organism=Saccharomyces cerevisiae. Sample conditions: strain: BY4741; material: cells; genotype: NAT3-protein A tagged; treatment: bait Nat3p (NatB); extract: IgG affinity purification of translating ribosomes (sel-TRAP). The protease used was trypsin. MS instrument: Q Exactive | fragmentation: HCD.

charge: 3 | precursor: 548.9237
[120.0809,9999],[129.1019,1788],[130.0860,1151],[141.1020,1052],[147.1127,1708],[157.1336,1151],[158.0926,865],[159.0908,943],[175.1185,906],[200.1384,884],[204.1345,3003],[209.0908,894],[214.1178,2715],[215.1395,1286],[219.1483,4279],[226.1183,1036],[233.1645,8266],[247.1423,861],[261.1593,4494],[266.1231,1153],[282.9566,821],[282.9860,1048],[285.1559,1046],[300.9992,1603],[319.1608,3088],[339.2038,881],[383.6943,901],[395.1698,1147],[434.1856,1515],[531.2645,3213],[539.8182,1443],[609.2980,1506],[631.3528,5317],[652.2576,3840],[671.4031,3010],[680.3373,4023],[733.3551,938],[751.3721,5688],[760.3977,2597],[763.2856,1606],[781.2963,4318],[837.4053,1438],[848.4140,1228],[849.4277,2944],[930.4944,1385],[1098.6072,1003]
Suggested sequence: HQETLAAIESMDN(deam)GK [firm, 99%]
Mods: deamidation on N13
Calculated monoisotopic mass: 1643.7461 Da
Precursor error: +1.9 ppm
Matched intensity: 34%
Backbone bonds with an ion: 11 of 14
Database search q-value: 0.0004
Protein match: Aldehyde dehydrogenase 5, mitochondrial (ALD5, P40047)
Protein positions: 120-134
Organism: Saccharomyces cerevisiae
Observed mass: 1643.749 Da
Order taken from the database: H1-Q2, T4-L5, S10-M11
Fragment annotation: {"y1": 147.11, "y2": 204.13, "y3": 319.16, "y4": 434.19, "y6": 652.26, "y7": 781.30, "b2": 266.12, "b3": 395.17, "b5": 609.30, "b6": 680.34, "b7": 751.37, "y1-H2O": 129.10, "y1-NH3": 130.09, "y7-H2O": 763.29, "b7-H2O": 733.36}